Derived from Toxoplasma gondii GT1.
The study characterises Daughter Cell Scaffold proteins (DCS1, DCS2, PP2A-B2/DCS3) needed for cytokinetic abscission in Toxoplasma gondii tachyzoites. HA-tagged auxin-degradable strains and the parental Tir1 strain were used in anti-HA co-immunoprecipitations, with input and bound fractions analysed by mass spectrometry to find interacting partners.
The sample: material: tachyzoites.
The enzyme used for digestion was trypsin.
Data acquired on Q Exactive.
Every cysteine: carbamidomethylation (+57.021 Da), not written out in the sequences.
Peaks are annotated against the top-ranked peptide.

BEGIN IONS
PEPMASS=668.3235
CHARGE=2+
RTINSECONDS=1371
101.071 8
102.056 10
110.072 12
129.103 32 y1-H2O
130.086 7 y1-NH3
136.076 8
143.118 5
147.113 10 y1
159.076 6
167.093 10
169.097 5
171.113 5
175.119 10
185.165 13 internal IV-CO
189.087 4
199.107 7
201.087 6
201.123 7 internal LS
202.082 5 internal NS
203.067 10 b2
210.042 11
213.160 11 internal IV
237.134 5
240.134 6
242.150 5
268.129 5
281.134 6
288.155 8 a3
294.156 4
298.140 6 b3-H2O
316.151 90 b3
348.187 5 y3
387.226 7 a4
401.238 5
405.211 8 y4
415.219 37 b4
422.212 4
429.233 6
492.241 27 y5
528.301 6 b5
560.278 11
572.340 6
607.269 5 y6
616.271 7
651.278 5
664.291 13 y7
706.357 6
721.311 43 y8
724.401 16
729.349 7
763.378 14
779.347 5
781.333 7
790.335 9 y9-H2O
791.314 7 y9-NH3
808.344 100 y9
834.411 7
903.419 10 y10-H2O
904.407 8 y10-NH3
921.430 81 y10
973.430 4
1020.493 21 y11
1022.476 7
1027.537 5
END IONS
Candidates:
* SDIVLSGGDSGNSK (prob. 99%)
Mods: none | Elemental formula: C53H90N16O24 | Error: +0.8 ppm | Share of listed intensity explained: 69% | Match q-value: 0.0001 | Protein: WD domain, G-beta repeat-containing protein (TGGT1_228400, S7UXV0) | Measured neutral mass: 1334.632 Da | Order taken from the database: S1-D2, N12-S13